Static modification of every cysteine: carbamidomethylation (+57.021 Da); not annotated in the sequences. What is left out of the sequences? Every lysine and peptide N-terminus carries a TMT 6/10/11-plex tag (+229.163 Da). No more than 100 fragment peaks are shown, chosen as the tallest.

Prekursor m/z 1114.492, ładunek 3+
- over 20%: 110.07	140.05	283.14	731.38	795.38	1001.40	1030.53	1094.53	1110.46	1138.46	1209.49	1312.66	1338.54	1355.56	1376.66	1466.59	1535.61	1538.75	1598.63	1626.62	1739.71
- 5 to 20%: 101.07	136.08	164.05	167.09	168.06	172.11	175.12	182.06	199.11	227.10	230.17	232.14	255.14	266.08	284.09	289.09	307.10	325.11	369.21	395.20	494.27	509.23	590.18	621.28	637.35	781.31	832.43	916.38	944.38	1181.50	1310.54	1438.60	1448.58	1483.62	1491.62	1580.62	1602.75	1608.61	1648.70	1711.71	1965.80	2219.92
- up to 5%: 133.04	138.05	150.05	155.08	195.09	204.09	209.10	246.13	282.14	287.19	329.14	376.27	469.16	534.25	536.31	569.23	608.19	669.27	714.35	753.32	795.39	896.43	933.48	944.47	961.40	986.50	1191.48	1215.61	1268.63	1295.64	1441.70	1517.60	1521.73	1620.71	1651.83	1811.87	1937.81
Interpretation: GSCSCYGHAEQCLPEPGQPTTPGM[Oxidation]VYGR
Conf.: 0.98
Alternative assignments: nothing close
PTMs: oxidation on M24 | Elemental formula: C136[13C]4H214N39[15N]O47S4 | Backbone bonds with an ion: 20 of 27 | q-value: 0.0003 | Species: Nematostella vectensis | Order not fixed by the main ion series: S2-C3, P14-E15, P16-Q18, P19-T20, P22-M24
Explained peaks: 175.12 = y1, 232.14 = y2, 395.20 = y3, 494.27 = y4, 795.38 = y7, 896.43 = y8, 1094.53 = y10, 1376.66 = y13, 1602.75 = y15, 287.19 = b1, 534.25 = b3, 621.28 = b4, 781.31 = b5, 944.38 = b6, 1001.40 = b7, 1138.46 = b8, 1209.49 = b9, 1338.54 = b10, 1466.59 = b11, 1626.62 = b12, 1739.71 = b13, 1965.80 = b15, 731.38 = y7-CH4SO, 832.43 = y8-CH4SO, 933.48 = y9-CH4SO, 1030.53 = y10-CH4SO, 1215.61 = y12-CH4SO, 1312.66 = y13-CH4SO, 1441.70 = y14-CH4SO, 1538.75 = y15-CH4SO, 1651.83 = y16-CH4SO, 1811.87 = y17-CH4SO, 1191.48 = b9-H2O, 1448.58 = b11-H2O, 1608.61 = b12-H2O, 753.32 = a5, 916.38 = a6, 1110.46 = a8, 1181.50 = a9, 1310.54 = a10, 1438.60 = a11, 1598.63 = a12, 1711.71 = a13, 1937.81 = a15, 155.08 = int(PG), 167.09 = int(GH-CO), 195.09 = int(GH), 199.11 = int(PT), 209.10 = int(HA), 227.10 = int(PE), 283.14 = int(PGQ), 289.09 = int(QC), 329.14 = int(AEQ), 509.23 = int(PEPGQ), 101.07 = immonium Q, 110.07 = immonium H, 133.04 = immonium C(cam), 136.08 = immonium Y, 230.17 = whole tag

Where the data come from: Origin (species): Nematostella vectensis. Digestion of the proteins employed trypsin. The mass spectrometer was Q Exactive.